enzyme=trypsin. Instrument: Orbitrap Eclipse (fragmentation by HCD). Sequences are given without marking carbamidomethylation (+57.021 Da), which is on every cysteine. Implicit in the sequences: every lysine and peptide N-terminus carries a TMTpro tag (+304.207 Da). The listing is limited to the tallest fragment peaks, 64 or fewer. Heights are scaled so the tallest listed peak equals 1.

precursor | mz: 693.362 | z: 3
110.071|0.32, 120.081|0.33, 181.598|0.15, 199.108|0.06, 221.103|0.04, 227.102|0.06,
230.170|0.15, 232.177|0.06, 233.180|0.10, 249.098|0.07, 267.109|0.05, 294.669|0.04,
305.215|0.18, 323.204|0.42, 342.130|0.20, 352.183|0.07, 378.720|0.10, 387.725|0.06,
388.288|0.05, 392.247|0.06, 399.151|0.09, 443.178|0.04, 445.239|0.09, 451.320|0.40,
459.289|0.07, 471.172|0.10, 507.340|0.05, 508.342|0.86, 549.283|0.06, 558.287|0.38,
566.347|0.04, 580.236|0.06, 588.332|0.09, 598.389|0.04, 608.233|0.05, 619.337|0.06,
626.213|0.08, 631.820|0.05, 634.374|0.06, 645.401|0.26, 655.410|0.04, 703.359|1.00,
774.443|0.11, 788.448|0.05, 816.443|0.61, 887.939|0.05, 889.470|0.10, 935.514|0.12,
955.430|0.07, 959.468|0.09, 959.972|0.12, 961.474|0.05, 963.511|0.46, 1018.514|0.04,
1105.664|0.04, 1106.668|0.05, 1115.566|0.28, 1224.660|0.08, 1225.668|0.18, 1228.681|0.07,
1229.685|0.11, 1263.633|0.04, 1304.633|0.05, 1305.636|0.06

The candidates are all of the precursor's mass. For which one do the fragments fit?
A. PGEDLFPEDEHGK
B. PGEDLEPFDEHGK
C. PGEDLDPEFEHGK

Chosen: A (PGEDLFPEDEHGK). b and y ions matched in the spectrum: 18 for A, 14 for B and 12 for C.

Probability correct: 99%
Ions assigned:
110.071,imm(H)
120.081,imm(F)
199.108,PE-28 internal
227.102,PE internal
249.098,EH-18 internal
267.109,EH internal
305.215,tag ion
323.204,y(3)^2+
342.130,PED internal
378.720,y(4)-18^2+
387.725,y(4)^2+
445.239,y(5)^2+
451.320,y(1)
459.289,b(2)
471.172,PEDE internal
508.342,y(2)
549.283,y(7)-18^2+
558.287,y(7)^2+
588.332,b(3)
608.233,PEDEH internal
631.820,y(8)^2+
645.401,y(3)
703.359,b(4)
774.443,y(4)
788.448,a(5)
816.443,b(5)
889.470,y(5)
935.514,a(6)
963.511,b(6)
1018.514,y(6)
1115.566,y(7)
1304.633,b(9)
1305.636,b(9) M+1